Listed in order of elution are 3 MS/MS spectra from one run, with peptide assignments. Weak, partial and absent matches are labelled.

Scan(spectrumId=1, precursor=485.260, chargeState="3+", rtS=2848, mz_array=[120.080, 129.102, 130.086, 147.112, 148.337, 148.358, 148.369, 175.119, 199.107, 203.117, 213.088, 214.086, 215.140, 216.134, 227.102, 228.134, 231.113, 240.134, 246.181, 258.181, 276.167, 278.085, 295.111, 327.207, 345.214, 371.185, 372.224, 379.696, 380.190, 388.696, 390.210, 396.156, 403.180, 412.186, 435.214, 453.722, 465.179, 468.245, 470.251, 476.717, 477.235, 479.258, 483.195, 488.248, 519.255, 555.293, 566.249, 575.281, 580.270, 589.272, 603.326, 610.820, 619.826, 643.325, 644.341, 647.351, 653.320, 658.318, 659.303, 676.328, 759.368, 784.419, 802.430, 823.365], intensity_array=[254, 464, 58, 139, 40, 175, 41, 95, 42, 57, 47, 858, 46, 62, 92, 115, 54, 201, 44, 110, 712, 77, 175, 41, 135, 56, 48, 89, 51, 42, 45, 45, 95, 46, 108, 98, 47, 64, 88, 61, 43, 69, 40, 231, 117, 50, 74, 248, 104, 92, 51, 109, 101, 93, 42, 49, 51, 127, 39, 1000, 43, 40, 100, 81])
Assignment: SKEGLHGTLGEPTK
Confidence: 90%
Close rivals: none
Elemental formula: C62H104N18O22
Order not fixed by the main ion series: S1-K2, E3-L5, G7-E11, P12-T13
Fragment assignments: 147.112 = y1, 345.214 = y3, 802.430 = y8, 470.251 = y9(2+), 619.826 = y12(2+), 216.134 = b2, 555.293 = b11(2+), 129.102 = y1-18, 130.086 = y1-17, 327.207 = y3-18, 784.419 = y8-18, 610.820 = y12-18(2+), 199.107 = b2-17, 479.258 = p-18(3+)
Looks chimeric with: FM(+15.99)TSPDTR, charge 2, m/z 485.72; its peaks: 175.119 = y1, 276.167 = y2, 295.111 = b2, 396.156 = b3, 483.195 = b4, 488.248 = y4, 575.281 = y5, 676.328 = y6, 823.365 = y7

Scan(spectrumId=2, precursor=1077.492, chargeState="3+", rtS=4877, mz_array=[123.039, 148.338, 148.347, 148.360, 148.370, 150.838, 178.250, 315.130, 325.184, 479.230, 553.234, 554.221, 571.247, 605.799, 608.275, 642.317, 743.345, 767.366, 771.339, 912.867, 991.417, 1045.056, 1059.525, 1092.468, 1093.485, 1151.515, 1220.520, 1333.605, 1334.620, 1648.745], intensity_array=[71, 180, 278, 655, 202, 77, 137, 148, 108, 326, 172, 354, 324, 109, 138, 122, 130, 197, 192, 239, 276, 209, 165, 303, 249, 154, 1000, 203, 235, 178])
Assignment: QEGQQPVTSQEGQSVADQIGATGYYEC[+71.0371]SAK
Confidence: 90%
Close rivals: none
Fragment assignments: 479.230 = y4, 608.275 = y5, 771.339 = y6, 991.417 = y8, 1092.468 = y9, 1220.520 = y11, 1333.605 = y12, 315.130 = b3, 571.247 = b5, 767.366 = b7, 553.234 = b5-18, 554.221 = b5-17, 325.184 = int(QPV), 1334.620 = y12 isotope

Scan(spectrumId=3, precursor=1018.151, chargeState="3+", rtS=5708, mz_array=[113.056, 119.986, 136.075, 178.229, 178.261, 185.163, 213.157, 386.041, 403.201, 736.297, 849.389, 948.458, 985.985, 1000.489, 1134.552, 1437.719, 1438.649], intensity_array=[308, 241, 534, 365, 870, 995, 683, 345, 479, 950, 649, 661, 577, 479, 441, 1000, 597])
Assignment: VLYDAELSQMQTHVSDTSVVLSMDNNR
Confidence: 55%
Close rivals: something unlisted 45%
Fragment assignments: 403.201 = y3, 736.297 = y6, 849.389 = y7, 948.458 = y8, 1134.552 = y10, 213.157 = b2, 185.163 = a2, 136.075 = immonium Y

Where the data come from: Recorded for this sample: organism: Saccharomyces cerevisiae. enzyme=trypsin. Fragmentation by HCD.